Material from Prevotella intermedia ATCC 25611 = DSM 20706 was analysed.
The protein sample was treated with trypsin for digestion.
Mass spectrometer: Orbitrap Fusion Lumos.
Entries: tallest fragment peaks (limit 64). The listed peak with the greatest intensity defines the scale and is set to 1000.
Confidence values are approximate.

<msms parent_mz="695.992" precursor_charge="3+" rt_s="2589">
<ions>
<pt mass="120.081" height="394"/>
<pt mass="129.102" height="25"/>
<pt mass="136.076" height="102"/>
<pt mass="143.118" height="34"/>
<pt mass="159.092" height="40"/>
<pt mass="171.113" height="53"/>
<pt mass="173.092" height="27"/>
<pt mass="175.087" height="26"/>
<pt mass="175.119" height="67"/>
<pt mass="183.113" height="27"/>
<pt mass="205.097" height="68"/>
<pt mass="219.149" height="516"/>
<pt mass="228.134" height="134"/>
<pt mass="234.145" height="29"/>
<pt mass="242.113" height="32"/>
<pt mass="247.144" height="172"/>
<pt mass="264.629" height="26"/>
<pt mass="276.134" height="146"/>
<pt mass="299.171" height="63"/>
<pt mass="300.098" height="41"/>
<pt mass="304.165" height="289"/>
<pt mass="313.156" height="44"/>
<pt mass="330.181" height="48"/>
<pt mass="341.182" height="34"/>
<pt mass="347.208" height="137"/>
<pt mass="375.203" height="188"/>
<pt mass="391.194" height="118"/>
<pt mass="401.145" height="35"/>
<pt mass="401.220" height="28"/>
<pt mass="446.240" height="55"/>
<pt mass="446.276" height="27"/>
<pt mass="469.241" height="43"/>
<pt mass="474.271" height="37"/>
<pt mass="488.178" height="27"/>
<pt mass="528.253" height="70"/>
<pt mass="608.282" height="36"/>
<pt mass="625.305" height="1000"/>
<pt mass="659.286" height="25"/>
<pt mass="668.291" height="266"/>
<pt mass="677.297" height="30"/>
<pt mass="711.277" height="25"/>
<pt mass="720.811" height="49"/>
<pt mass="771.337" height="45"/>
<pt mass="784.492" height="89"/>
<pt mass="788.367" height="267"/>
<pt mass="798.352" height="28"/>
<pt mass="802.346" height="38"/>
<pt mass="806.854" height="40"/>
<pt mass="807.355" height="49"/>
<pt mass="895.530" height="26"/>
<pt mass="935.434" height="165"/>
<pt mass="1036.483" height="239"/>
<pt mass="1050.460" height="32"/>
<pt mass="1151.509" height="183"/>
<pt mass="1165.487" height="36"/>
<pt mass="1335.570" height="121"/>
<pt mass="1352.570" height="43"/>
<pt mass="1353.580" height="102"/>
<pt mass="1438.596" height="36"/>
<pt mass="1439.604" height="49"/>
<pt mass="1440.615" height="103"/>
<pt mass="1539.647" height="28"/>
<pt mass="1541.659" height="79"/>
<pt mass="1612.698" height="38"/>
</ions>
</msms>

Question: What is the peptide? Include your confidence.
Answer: VFGAVATSW[Oxidation]DTFYPHSER
Confidence: 0.90
Other contenders: n/a

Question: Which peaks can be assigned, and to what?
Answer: y1 175.119 | y3 391.194 | y4 528.253 | y4++ 264.629 | y5 625.305 | y5++ 313.156 | y6 788.367 | y7 935.434 | y8 1036.483 | y9 1151.509 | y10 1353.580 | y10++ 677.297 | y11 1440.615 | y11++ 720.811 | y12 1541.659 | y12++ 771.337 | y13 1612.698 | y13++ 806.854 | b2 247.144 | b3 304.165 | b4 375.203 | b5 474.271 | y5-NH3 608.282 | y10-H2O 1335.570 | y10-H2O++ 668.291 | a2 219.149 | a4 347.208 | a5 446.276 | int AV-CO 143.118 | int AV 171.113 | int AT 173.092 | int FG 205.097 | int GAV 228.134 | int FGA 276.134 | int GAVA 299.171 | immonium F 120.081 | immonium Y 136.076 | immonium W 159.092 | y13++ M+1 807.355

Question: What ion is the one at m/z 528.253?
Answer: The peak at m/z 528.253 is assigned to y4, which represents the last 4 residues (HSER), charge 1+.

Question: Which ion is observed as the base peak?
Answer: Ion: y5. m/z: 625.305. Corresponds to the last 5 residues (PHSER), charge 1+.

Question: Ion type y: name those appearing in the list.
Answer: y1, y3, y4, y5, y6, y7, y8, y9, y10, y11, y12 and y13.